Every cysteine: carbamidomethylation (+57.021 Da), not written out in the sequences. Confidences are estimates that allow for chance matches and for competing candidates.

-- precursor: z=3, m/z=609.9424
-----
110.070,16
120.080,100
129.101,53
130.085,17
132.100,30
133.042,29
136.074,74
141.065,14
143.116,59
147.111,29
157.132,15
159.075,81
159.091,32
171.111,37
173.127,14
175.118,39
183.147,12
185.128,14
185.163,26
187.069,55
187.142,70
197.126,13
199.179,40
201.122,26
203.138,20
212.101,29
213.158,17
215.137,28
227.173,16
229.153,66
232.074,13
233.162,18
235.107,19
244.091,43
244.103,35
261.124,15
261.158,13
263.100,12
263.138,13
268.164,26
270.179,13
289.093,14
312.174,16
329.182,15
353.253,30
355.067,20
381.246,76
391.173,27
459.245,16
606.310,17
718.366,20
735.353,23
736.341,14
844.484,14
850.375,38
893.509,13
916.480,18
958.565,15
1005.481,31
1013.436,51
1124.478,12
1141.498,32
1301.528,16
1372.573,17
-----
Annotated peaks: 175.118 = y1; 312.174 = y2; 459.245 = y3; 606.310 = y4; 735.353 = y5; 850.375 = y6; 1013.436 = y7; 1141.498 = y8; 1301.528 = y9; 1372.573 = y10; 187.069 = b2; 244.091 = b3; 1124.478 = y8-NH3; 159.075 = a2; 270.179 = internal GIV; 110.070 = immonium H; 120.080 = immonium F; 133.042 = immonium C(cam); 136.074 = immonium Y
Match: DAGIVACQYDEFFHR
ID confidence: near certain, 99%
Runners-up: n/a
Molecular formula: C81H114N22O25S
Theoretical neutral mass: 1826.8046 Da
Bond coverage: 12 of 14
Order not shown by the fragments: D1-A2, I4-V5

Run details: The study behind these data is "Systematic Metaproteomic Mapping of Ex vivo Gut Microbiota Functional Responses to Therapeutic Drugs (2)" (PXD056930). The sample: organism: human gut metagenome; material: feces (ex vivo cultured gut microbiota). Proteolytic enzyme: trypsin. The peptide ions were fragmented by HCD; the mass spectrometer was Orbitrap Exploris 480.